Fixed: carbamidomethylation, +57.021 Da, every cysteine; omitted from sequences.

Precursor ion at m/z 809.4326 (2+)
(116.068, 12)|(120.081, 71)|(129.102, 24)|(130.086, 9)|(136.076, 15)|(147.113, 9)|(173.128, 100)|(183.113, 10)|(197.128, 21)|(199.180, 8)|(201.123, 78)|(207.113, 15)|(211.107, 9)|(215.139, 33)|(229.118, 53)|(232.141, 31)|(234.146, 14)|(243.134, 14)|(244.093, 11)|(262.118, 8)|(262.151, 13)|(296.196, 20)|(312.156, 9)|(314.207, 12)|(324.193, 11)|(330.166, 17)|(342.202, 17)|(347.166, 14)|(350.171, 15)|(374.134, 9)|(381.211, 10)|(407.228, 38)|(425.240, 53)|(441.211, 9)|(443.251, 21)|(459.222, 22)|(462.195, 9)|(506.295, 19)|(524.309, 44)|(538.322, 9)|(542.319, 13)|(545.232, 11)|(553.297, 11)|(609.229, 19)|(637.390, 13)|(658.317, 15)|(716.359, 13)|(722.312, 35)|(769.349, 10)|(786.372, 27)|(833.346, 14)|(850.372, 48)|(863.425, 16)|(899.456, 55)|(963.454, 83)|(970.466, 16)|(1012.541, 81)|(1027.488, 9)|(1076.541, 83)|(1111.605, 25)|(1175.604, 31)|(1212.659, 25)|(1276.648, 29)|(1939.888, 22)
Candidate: EVLTVLLQLM[Oxidation]DDGR (0.99)
Mods: oxidation on M10
Calculated mass: 1616.8444 Da
Matched intensity: 63%
Bonds covered: 11 of 13
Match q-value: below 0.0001
Observed mass: 1616.851 Da
Order not fixed by the main ion series: E1-V2, G13-R14
Peaks accounted for:
232.141 → y2
347.166 → y3
462.195 → y4
609.229 → y5
722.312 → y6
850.372 → y7
963.454 → y8
1076.541 → y9
1175.604 → y10
1276.648 → y11
229.118 → b2
342.202 → b3
443.251 → b4
542.319 → b5
545.232 → y5-CH4SO
658.317 → y6-CH4SO
786.372 → y7-CH4SO
833.346 → y7-NH3
899.456 → y8-CH4SO
1012.541 → y9-CH4SO
1111.605 → y10-CH4SO
1212.659 → y11-CH4SO
211.107 → b2-H2O
324.193 → b3-H2O
425.240 → b4-H2O
524.309 → b5-H2O
637.390 → b6-H2O
201.123 → a2
314.207 → a3
197.128 → int(LT-H2O)
215.139 → int(LT)

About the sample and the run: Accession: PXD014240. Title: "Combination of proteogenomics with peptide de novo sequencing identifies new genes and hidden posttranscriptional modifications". Source organism: Sordaria macrospora. Recorded for this sample: strain: R19027 (wild type); genotype: wild type; genome: PRJNA391581; material: mycelium; time: 7 days; medium: BMM liquid medium; method: trypsin digestion, pH 8. The digest was prepared with trypsin.